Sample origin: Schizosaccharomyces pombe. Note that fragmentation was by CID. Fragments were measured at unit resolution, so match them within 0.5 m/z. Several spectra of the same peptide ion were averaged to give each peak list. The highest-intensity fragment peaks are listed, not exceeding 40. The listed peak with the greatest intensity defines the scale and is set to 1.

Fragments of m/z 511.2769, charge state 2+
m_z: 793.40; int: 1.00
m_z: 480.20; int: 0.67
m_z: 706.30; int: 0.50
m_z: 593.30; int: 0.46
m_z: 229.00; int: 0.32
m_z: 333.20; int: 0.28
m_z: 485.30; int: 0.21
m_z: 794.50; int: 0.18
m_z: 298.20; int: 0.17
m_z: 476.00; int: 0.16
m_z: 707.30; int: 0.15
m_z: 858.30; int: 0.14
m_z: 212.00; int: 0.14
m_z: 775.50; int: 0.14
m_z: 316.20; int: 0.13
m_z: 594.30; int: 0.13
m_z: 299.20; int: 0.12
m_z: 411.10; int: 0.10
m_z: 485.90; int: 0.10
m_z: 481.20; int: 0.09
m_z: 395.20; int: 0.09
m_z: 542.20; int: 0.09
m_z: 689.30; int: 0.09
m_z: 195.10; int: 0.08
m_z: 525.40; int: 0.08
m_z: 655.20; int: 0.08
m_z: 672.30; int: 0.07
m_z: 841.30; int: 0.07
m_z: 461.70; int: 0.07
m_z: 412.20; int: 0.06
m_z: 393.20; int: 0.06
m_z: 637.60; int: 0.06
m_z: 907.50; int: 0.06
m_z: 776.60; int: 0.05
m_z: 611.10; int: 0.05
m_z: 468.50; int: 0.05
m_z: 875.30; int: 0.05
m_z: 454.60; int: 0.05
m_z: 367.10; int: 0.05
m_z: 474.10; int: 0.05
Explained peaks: {"333.20": "y2 +WK", "480.20": "y3 +F", "593.30": "y4 +L", "706.30": "y5 +L", "793.40": "y6 +S", "907.50": "y7 +N", "229.00": "b2 +NN", "542.20": "b5 +SLL", "689.30": "b6 +F", "875.30": "b7 +W", "212.00": "b2-NH3", "298.20": "b3-H2O", "411.10": "b4-H2O", "672.30": "b6-NH3", "858.30": "b7-NH3", "316.20": "b3 or y2-NH3", "481.20": "y3 isotope", "594.30": "y4 isotope", "707.30": "y5 isotope", "794.50": "y6 isotope"}
Peptide: NNSLLFWK (99%)
Mods: none; Chemical formula: C49H72N12O12; Theoretical neutral mass: 1020.5393 Da; Share of listed intensity explained: 74%; Backbone bonds with an ion: 7 of 7; Protein match: Probable diacylglycerol pyrophosphate phosphatase 1 (dpp1, Q9UUA6); Order not shown by the fragments: none